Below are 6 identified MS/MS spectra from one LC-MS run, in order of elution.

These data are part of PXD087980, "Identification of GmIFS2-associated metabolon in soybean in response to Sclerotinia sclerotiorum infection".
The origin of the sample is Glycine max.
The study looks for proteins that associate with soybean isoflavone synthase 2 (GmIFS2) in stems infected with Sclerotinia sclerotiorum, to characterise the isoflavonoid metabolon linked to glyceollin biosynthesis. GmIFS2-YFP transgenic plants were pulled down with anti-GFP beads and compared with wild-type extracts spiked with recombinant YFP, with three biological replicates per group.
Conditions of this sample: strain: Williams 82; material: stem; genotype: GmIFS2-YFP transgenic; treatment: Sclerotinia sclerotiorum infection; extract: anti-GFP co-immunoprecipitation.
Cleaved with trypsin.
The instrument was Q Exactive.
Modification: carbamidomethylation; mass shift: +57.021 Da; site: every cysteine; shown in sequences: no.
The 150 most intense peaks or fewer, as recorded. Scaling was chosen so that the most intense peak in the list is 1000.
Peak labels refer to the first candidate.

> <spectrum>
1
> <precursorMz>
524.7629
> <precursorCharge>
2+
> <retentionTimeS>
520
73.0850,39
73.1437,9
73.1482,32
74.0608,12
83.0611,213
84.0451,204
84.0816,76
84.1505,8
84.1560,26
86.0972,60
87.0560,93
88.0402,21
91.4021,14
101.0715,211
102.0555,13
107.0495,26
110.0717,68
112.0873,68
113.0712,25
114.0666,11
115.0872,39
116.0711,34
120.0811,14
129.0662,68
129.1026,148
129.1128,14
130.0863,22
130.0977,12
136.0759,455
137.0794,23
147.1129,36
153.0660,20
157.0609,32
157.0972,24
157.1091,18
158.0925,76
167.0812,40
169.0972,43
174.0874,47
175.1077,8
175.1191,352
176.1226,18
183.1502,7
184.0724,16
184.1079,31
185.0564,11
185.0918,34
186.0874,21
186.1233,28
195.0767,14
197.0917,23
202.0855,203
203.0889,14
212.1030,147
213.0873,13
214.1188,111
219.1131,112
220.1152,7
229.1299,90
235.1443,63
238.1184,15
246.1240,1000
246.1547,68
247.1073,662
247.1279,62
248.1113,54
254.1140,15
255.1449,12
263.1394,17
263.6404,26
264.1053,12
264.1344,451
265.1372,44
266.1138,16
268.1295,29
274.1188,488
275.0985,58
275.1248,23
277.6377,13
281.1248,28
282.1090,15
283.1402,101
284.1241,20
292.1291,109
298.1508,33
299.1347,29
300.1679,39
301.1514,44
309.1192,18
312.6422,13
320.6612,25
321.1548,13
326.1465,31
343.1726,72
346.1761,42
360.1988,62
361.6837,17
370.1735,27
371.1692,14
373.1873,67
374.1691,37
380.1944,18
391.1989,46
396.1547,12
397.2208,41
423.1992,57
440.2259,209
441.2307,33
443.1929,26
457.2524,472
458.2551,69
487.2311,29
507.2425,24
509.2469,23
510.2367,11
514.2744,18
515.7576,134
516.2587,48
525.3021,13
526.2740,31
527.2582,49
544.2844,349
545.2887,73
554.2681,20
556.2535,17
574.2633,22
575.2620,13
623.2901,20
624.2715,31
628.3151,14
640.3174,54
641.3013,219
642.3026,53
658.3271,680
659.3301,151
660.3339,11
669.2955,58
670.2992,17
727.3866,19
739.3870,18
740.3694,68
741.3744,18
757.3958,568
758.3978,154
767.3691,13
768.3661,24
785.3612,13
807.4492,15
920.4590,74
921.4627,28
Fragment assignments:
175.1191,y1 +R
246.1547,y2 +A
360.1988,y3 +N
457.2524,y4 +P
229.1299,y4^2+
544.2844,y5 +S
658.3271,y6 +N
757.3958,y7 +V
920.4590,y8 +Y
292.1291,b2 +QY
391.1989,b3 +V
157.1091,y1-H2O
158.0925,y1-NH3
343.1726,y3-NH3
440.2259,y4-NH3
527.2582,y5-NH3
263.6404,y5-H2O^2+
640.3174,y6-H2O
641.3013,y6-NH3
320.6612,y6-H2O^2+
321.1548,y6-NH3^2+
739.3870,y7-H2O
740.3694,y7-NH3
274.1188,b2-H2O
373.1873,b3-H2O
374.1691,b3-NH3
487.2311,b4-H2O
574.2633,b5-H2O
785.3612,b7-H2O
101.0715,a1
264.1344,a2
515.7576,precursor-H2O^2+
157.0972,int. SP-CO
167.0812,int. SP-H2O
184.1079,int. PN-CO
185.0918,int. SP
186.0874,int. NA
186.1233,int. VN-CO
212.1030,int. PN
214.1188,int. VN
235.1443,int. YV-CO
263.1394,int. YV
281.1248,int. NSP-H2O
283.1402,int. PNA
299.1347,int. NSP
301.1514,int. VNS
370.1735,int. SPNA
84.0451,imm Q-NH3
87.0560,imm N
112.0873,imm R-NH3
129.1128,imm R
136.0759,imm Y
137.0794,imm Y M+1
176.1226,y1 M+1
265.1372,a2 M+1
275.1248,b2-H2O M+1
441.2307,y4-NH3 M+1
458.2551,y4 M+1
516.2587,precursor-H2O^2+ M+1
545.2887,y5 M+1
575.2620,b5-H2O M+1
642.3026,y6-NH3 M+1
659.3301,y6 M+1
660.3339,y6 M+2
741.3744,y7-NH3 M+1
758.3978,y7 M+1
921.4627,y8 M+1
Candidate peptides:
* QYVNSPNAR (0.99)
Mods: none | Intensity explained: 64% | Protein's organism: Glycine max

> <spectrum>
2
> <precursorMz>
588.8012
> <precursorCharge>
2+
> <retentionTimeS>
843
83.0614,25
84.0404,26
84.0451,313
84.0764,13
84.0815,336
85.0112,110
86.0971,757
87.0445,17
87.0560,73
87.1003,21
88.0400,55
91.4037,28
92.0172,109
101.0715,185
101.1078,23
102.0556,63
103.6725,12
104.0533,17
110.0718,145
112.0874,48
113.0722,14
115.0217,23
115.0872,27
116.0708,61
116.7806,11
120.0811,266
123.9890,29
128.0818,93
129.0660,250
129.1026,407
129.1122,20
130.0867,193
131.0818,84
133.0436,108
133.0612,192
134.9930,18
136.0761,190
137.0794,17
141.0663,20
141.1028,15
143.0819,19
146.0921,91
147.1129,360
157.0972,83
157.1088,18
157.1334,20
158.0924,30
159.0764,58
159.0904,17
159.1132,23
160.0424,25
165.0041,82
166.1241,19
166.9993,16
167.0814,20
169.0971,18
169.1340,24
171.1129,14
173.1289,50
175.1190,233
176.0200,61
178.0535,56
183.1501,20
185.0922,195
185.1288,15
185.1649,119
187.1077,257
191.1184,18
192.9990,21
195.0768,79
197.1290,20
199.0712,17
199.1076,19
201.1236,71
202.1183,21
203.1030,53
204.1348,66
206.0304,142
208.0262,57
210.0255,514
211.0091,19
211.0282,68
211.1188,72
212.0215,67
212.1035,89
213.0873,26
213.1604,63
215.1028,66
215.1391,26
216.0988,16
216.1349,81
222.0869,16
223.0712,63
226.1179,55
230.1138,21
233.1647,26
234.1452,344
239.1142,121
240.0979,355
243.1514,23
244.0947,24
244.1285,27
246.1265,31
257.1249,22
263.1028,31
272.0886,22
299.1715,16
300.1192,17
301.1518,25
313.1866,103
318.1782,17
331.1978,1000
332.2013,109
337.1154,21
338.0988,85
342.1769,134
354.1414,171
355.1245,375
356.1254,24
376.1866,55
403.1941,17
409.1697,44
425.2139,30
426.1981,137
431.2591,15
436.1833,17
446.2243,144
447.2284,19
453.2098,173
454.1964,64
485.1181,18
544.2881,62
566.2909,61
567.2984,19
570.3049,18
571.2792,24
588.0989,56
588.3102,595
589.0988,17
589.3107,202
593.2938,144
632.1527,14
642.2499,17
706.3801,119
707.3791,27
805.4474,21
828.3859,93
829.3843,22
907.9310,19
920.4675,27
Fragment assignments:
147.1129,y1 +K
234.1452,y2 +S
331.1978,y3 +P
446.2243,y4 +D
593.2938,y5 +F
706.3801,y6 +I
805.4474,y7 +V
920.4675,y8 +D
257.1249,b2 +QQ
129.1026,y1-H2O
130.0867,y1-NH3
216.1349,y2-H2O
313.1866,y3-H2O
239.1142,b2-H2O
240.0979,b2-NH3
354.1414,b3-H2O
355.1245,b3-NH3
453.2098,b4-H2O
454.1964,b4-NH3
566.2909,b5-H2O
828.3859,b7-H2O
101.0715,a1
157.0972,int. PS-CO
167.0814,int. PS-H2O
185.0922,int. PS
185.1649,int. VI-CO
187.1077,int. DV-CO
213.0873,int. DP
213.1604,int. VI
215.1028,int. DV
216.0988,int. QD-CO
244.0947,int. QD
263.1028,int. FD
300.1192,int. DPS
376.1866,int. IFD
84.0451,imm Q-NH3
84.0815,imm K-NH3
86.0971,imm L/I
88.0400,imm D
101.1078,imm K
120.0811,imm F
87.1003,imm L/I M+1
332.2013,y3 M+1
356.1254,b3-NH3 M+1
447.2284,y4 M+1
567.2984,b5-H2O M+1
707.3791,y6 M+1
829.3843,b7-H2O M+1
Candidate peptides:
* QQDVIFDPSK (0.99)
Mods: none | Intensity explained: 55% | Protein's organism: Glycine max

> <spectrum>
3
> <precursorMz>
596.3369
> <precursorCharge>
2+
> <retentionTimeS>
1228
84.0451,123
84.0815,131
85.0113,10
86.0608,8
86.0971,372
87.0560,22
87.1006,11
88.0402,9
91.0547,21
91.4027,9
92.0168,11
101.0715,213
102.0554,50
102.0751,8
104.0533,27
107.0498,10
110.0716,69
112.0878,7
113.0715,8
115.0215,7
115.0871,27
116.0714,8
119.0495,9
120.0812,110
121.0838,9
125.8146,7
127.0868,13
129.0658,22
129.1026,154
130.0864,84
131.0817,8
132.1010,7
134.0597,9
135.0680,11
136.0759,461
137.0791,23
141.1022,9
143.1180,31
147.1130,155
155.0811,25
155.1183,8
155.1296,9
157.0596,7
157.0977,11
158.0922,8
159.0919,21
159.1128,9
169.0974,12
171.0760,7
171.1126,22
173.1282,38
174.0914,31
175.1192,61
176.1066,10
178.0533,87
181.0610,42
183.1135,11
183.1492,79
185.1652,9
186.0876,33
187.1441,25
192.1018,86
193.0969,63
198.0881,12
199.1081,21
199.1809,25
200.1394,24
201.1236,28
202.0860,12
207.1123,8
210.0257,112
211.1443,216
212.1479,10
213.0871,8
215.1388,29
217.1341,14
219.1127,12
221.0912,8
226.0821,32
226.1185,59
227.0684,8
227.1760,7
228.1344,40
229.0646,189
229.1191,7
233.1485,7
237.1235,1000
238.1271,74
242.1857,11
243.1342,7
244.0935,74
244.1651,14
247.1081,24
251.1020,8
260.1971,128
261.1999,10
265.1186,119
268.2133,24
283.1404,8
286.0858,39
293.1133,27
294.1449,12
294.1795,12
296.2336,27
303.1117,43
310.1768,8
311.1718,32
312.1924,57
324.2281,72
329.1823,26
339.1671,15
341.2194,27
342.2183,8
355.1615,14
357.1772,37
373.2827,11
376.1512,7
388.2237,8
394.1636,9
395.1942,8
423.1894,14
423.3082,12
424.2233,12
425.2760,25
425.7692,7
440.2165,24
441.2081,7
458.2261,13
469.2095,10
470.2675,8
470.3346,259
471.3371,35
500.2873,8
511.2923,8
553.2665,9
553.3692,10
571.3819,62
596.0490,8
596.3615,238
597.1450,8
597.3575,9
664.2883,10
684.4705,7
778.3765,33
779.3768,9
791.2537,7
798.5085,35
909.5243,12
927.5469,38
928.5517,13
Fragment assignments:
147.1130,y1 +K
260.1971,y2 +I
373.2827,y3 +L
470.3346,y4 +P
571.3819,y5 +T
684.4705,y6 +L
798.5085,y7 +N
927.5469,y8 +E
265.1186,b2 +TY
394.1636,b3 +E
129.1026,y1-H2O
130.0864,y1-NH3
242.1857,y2-H2O
553.3692,y5-H2O
247.1081,b2-H2O
376.1512,b3-H2O
237.1235,a2
171.1126,int. TP-CO
183.1492,int. PL-CO
187.1441,int. LT-CO
199.1081,int. TP
199.1809,int. LI-CO
200.1394,int. NL-CO
211.1443,int. PL
215.1388,int. LT
226.0821,int. EN-H2O
227.1760,int. LI
228.1344,int. NL
244.0935,int. EN
293.1133,int. YE
294.1795,int. LTP-H2O
311.1718,int. NLT-H2O
312.1924,int. LTP
324.2281,int. PLI
329.1823,int. NLT
339.1671,int. ENL-H2O
357.1772,int. ENL
425.2760,int. LTPL
458.2261,int. ENLT
84.0451,imm E-H2O
84.0815,imm K-NH3
86.0971,imm L/I
87.0560,imm N
102.0554,imm E
136.0759,imm Y
87.1006,imm L/I M+1
137.0791,imm Y M+1
212.1479,int. PL M+1
238.1271,a2 M+1
261.1999,y2 M+1
471.3371,y4 M+1
928.5517,y8 M+1
Candidate peptides:
* TYENLTPLIK (0.99)
Mods: none | Intensity explained: 64% | Protein's organism: Glycine max

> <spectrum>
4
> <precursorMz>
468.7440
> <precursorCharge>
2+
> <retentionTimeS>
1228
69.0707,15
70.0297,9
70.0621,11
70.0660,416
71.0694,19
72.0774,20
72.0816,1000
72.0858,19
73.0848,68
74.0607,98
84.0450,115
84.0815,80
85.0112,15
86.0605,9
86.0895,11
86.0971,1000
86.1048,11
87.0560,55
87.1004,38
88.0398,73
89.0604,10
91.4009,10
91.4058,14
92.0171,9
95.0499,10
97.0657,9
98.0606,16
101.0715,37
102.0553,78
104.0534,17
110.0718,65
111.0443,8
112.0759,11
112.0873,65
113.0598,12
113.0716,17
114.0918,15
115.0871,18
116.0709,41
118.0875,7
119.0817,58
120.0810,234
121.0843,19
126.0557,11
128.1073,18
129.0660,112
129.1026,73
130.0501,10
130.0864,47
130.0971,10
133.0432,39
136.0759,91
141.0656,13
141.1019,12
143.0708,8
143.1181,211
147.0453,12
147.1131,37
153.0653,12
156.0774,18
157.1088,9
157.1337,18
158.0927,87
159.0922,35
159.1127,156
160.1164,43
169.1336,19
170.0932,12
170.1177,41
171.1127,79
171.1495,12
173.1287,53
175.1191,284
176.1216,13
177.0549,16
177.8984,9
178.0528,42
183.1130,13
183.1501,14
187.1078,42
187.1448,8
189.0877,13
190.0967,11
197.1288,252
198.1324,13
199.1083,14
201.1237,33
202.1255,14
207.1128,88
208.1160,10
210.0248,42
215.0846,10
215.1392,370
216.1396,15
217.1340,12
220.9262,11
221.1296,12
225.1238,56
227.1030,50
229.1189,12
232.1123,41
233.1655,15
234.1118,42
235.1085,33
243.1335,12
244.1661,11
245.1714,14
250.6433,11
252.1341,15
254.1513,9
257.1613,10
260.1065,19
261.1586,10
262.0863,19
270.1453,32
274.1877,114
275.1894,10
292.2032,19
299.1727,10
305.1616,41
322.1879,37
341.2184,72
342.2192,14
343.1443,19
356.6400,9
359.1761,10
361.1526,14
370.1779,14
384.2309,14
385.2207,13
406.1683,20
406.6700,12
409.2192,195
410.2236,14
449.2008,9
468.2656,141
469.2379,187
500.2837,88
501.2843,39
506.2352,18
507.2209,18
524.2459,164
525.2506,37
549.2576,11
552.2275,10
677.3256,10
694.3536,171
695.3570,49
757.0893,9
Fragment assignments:
175.1191,y1 +R
322.1879,y2 +F
409.2192,y3 +S
524.2459,y4 +D
694.3536,y6 +GL
243.1335,b2 +EI
157.1088,y1-H2O
158.0927,y1-NH3
305.1616,y2-NH3
506.2352,y4-H2O
507.2209,y4-NH3
677.3256,y6-NH3
225.1238,b2-H2O
102.0553,a1
215.1392,a2
84.0450,imm E-H2O
86.0971,imm L/I
88.0398,imm D
112.0873,imm R-NH3
120.0810,imm F
87.1004,imm L/I M+1
121.0843,imm F M+1
176.1216,y1 M+1
410.2236,y3 M+1
525.2506,y4 M+1
695.3570,y6 M+1
Candidate peptides:
* EIGLDSFR (0.99)
Mods: none | Intensity explained: 38% | Protein's organism: Glycine max

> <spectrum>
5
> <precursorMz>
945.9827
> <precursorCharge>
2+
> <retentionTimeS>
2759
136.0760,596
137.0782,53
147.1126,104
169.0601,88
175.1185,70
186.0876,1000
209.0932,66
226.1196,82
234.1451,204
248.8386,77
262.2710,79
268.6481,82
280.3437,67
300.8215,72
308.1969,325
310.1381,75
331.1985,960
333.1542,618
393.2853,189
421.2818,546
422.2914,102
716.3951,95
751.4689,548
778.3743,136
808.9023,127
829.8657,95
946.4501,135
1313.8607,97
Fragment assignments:
147.1126,y1 +K
234.1451,y2 +S
331.1985,y3 +P
751.4689,y7
186.0876,b2 +AN
333.1542,b3 +F
169.0601,b2-NH3
308.1969,int. PPL
421.2818,int. PPLI
Candidate peptides:
* ANFLSSEDFEPPLIPSK (0.90)
Mods: none | Intensity explained: 66%

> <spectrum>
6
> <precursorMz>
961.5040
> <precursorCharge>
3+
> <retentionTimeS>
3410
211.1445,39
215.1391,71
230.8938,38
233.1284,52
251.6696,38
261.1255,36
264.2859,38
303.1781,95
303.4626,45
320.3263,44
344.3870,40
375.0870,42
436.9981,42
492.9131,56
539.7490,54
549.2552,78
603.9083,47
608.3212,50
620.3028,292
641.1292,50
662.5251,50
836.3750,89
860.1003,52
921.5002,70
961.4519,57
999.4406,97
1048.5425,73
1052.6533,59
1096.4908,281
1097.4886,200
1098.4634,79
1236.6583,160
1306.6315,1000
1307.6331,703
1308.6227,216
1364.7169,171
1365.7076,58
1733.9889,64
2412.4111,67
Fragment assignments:
303.1781,y2 +QR
620.3028,y5 +STE
836.3750,y7 +TD
999.4406,y8 +Y
1096.4908,y9 +P
1306.6315,y11 +PL
1236.6583,b12
1364.7169,b13 +Q
539.7490,y9-H2O^2+
1048.5425,b10-H2O
215.1391,a2
211.1445,int. IP
233.1284,int. PY-CO
261.1255,int. PY
1097.4886,y9 M+1
1307.6331,y11 M+1
Candidate peptides:
* ELNSLSLAHTVAQVIPLPYTDSTEQR (0.90)
Mods: none | Intensity explained: 71%